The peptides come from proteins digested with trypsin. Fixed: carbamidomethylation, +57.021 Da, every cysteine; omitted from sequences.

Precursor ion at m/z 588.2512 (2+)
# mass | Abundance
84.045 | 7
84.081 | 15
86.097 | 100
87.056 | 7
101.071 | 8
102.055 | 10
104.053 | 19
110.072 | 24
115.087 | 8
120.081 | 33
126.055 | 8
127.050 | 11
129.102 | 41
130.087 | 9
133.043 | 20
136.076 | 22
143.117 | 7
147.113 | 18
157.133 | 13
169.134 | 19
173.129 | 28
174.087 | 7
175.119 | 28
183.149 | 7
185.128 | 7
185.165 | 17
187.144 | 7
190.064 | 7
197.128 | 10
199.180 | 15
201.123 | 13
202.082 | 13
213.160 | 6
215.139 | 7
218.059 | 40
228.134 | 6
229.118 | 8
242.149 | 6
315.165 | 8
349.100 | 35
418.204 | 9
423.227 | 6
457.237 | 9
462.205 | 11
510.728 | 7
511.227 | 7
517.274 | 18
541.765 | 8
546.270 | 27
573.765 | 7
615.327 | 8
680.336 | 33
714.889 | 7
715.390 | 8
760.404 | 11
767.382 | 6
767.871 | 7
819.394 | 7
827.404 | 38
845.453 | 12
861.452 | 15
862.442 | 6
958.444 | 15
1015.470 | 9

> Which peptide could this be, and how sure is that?
CGMYFVNER
Conf.: 0.95

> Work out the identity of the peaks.
175.119	y1
418.204	y3
517.274	y4
827.404	y6
958.444	y7
1015.470	y8
218.059	b2
349.100	b3
133.043	a1
190.064	a2
84.045	Imm-E-H2O
87.056	Imm-N
102.055	Imm-E
104.053	Imm-M
120.081	Imm-F
136.076	Imm-Y
Likely also present: NSLTTLPMGGGK (2+, m/z 588.31): y1 147.113, b2 202.082, b3 315.165, y6 546.270, y8 760.404, y9 861.452